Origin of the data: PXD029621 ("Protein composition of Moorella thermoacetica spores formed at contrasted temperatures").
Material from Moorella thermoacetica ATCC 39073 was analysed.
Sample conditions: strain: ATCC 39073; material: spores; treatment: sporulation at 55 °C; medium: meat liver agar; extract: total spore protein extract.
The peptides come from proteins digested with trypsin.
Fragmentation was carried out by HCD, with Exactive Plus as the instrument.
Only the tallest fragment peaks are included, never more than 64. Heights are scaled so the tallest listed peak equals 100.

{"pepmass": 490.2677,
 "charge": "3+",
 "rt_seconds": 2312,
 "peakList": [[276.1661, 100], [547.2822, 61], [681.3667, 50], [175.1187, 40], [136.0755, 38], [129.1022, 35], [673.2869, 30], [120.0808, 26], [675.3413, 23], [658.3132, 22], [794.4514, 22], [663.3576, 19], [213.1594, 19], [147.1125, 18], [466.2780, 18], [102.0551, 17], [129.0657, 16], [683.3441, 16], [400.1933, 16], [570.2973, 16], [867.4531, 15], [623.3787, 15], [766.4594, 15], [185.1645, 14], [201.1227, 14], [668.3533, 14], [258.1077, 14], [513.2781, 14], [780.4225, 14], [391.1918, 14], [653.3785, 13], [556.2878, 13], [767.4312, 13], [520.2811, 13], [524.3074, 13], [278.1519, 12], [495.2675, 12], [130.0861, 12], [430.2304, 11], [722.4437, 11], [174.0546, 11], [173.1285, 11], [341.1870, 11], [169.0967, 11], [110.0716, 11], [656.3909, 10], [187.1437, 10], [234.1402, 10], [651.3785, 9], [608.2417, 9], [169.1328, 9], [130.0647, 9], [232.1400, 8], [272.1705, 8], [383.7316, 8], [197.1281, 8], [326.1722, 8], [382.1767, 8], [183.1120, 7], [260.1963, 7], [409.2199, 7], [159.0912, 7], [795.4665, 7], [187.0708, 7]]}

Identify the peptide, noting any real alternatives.
ENRIPALQGVDTR [0.99]

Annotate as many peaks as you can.
ion	m/z
y1	175.1187
y2	276.1661
y3	391.1918
y5	547.2822
y6	675.3413
y8^2	430.2304
b3	400.1933
b4	513.2781
b6	681.3667
b6^2	341.1870
b7	794.4514
y6-NH3	658.3132
b4-H2O	495.2675
b6-H2O	663.3576
a1	102.0551
a7	766.4594
PA internal	169.0967

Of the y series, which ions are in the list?
y1, y2, y3, y5, y6 and y8.

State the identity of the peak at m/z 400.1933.
The signal at m/z 400.1933 corresponds to b3, namely the first 3 residues (ENR), charge 1+.

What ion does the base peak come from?
m/z 276.1661 is identified as y2, representing the last 2 residues (TR), charge 1+.